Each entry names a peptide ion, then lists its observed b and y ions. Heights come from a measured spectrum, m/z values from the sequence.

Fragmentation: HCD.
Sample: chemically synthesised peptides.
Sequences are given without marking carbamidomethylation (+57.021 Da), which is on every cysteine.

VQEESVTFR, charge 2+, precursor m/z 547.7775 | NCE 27
175.119 22 y1
228.134 404 b2
261.655 1 y4++
322.187 35 y2
357.177 65 b3
369.693 4 y6++
423.235 127 y3
434.214 2 y7++
486.219 17 b4
498.243 80 y8++
522.303 55 y4
573.251 5 b5
609.336 171 y5
672.320 2 b6
738.378 222 y6
773.368 2 b7
867.421 999 y7
920.436 1 b8
995.479 44 y8

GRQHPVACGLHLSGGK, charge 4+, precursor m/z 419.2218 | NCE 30
147.113 223 y1
204.134 80 y2
240.127 130 b4++
261.156 121 y3
288.654 65 b5++
299.669 154 y6++
338.188 124 b6++
342.188 52 b3
348.188 334 y4
373.706 60 b7++
399.213 336 y12+++
405.205 170 b11+++
442.900 60 b12+++
461.272 265 y5
464.737 130 y9++
479.247 999 b4
482.233 283 b9++
500.256 389 y10++
538.775 202 b10++
549.790 145 y11++
598.316 222 y12++
598.331 222 y6
607.304 81 b11++
675.369 63 b6
768.436 148 y8
999.504 74 y10

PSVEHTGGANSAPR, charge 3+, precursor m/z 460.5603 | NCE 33
136.589 7 y2++
175.119 102 y1
185.092 236 b2
272.172 310 y2
272.646 27 y5++
275.635 328 b5++
284.160 49 b3
326.158 129 b6++
343.209 233 y3
354.669 77 b7++
365.186 9 y8++
383.180 215 b8++
413.203 193 b4
415.709 31 y9++
418.698 71 b9++
430.241 486 y4
484.239 459 y10++
519.236 39 b11++
544.284 484 y5
548.760 158 y11++
550.262 167 b5
598.294 192 y12++
603.281 12 b13++
615.321 148 y6
641.810 827 y13++
651.310 19 b6
672.342 370 y7
708.331 11 b7
729.364 999 y8
765.353 45 b8
830.411 607 y9
836.390 59 b9
950.433 36 b10
967.470 99 y10
1096.513 37 y11

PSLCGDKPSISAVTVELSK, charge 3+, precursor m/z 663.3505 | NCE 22
147.113 321 y1
185.092 674 b2
234.145 365 y2
298.176 378 b3
458.207 298 b4
471.721 158 b9++
476.271 280 y4
528.263 646 b10++
571.779 505 b11++
575.340 461 y5
607.298 986 b12++
615.851 508 y12++
630.255 406 b6
656.832 693 b13++
676.388 982 y6
707.356 288 b14++
758.350 265 b7
765.922 539 y15++
775.456 693 y7
821.411 319 b16++
845.938 999 y16++
902.480 889 y17++
933.525 800 y9
945.996 838 y18++

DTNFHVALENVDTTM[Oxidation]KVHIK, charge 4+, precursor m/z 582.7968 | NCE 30
147.113 348 y1
217.082 409 b2
260.197 124 y2
357.664 112 b6++
397.256 112 y3
496.324 98 y4
544.792 482 y9++
594.326 315 y10++
615.252 132 b5
617.665 131 y16+++
651.348 999 y11++
704.702 824 y18+++
714.321 104 b6
715.869 412 y12++
772.411 311 y13++
785.358 349 b7
807.930 520 y14++
857.464 299 y15++
898.442 96 b8
1088.577 234 y9

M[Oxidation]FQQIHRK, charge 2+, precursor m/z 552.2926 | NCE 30
147.113 235 y1
303.214 616 y2
423.170 247 b3
440.273 999 y3
681.415 609 y5
809.474 649 y6

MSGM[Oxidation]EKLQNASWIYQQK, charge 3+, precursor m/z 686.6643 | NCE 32
147.113 212 y1
219.080 271 b2
275.171 271 y2
276.101 63 b3
340.192 30 y5++
403.230 192 y3
423.137 55 b4
433.232 29 y6++
461.212 40 b8++
518.234 44 b9++
552.179 57 b5
553.752 57 b10++
566.293 999 y4
597.268 39 b11++
679.377 665 y5
680.274 28 b6
690.308 25 b12++
753.907 55 y12++
793.358 103 b7
818.428 61 y13++
865.457 359 y6
891.946 35 y14++
920.457 89 y15++
921.417 99 b8
952.489 513 y7
963.973 126 y16++
1023.526 113 y8
1106.497 29 b10
1137.569 125 y9
1193.529 50 b11
1265.627 59 y10
1378.711 84 y11

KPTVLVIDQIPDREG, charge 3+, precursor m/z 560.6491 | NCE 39
181.095 16 y3++
205.082 7 y2
226.155 56 b2
270.181 9 b5++
287.135 163 y5++
327.203 19 b3
361.183 230 y3
426.271 52 b4
476.210 135 y4
539.355 148 b5
554.342 11 b10++
573.263 999 y5
638.424 302 b6
686.347 72 y6
738.433 10 b13++
751.508 94 b7
814.405 33 y7
866.535 70 b8
929.432 40 y8
994.593 68 b9